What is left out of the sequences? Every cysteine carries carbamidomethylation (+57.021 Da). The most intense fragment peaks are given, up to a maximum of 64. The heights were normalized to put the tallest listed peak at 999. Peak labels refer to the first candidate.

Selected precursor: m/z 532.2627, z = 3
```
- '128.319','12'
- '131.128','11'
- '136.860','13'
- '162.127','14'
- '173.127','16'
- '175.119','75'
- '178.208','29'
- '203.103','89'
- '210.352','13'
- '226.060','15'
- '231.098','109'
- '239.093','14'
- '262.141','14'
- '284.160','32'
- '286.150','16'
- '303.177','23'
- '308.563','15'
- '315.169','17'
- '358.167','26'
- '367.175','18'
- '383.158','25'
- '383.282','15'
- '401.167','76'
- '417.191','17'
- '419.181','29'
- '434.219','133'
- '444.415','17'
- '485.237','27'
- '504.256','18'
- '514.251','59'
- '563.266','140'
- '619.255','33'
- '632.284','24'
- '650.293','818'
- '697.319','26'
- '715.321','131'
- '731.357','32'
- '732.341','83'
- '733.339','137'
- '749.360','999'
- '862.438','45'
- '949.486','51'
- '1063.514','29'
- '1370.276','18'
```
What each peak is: 175.119 -> y1 | 203.103 -> a2 | 231.098 -> b2 | 286.150 -> y2-NH3 | 303.177 -> y2 | 315.169 -> internal SIN | 401.167 -> b4-H2O | 417.191 -> y3-NH3 | 419.181 -> b4 | 434.219 -> y3 | 514.251 -> b5-H2O | 563.266 -> y4 | 632.284 -> y5-H2O | 650.293 -> y5 | 715.321 -> b7-H2O | 731.357 -> y6-H2O | 732.341 -> y6-NH3 | 733.339 -> b7 | 749.360 -> y6 | 862.438 -> y7 | 949.486 -> y8 | 1063.514 -> y9
Proposed peptide: TETSINSIVSEMQR
ID confidence: very strong, 99%
Modifications: none
Elemental formula: C64H111N19O26S
Precursor mass error: -0.4 ppm
Explained intensity: 88%
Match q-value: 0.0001
Observed mass: 1593.766 Da
Residues the ladder does not order: T1-E2, T3-S4

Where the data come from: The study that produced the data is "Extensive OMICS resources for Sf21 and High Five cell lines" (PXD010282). Species listed for the study: Spodoptera frugiperda and Trichoplusia ni. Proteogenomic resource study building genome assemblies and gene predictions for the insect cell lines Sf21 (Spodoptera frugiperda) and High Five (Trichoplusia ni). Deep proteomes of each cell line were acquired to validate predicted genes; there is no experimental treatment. Conditions of this sample: strain: High Five; material: cells; extract: tryptic peptides, high pH reversed-phase prefractionated; method: MaxQuant Andromeda peak list, HCD FTMS. Digestion of the proteins employed trypsin. Where isotope peaks gave a fragment's charge, it was converted to its singly charged m/z.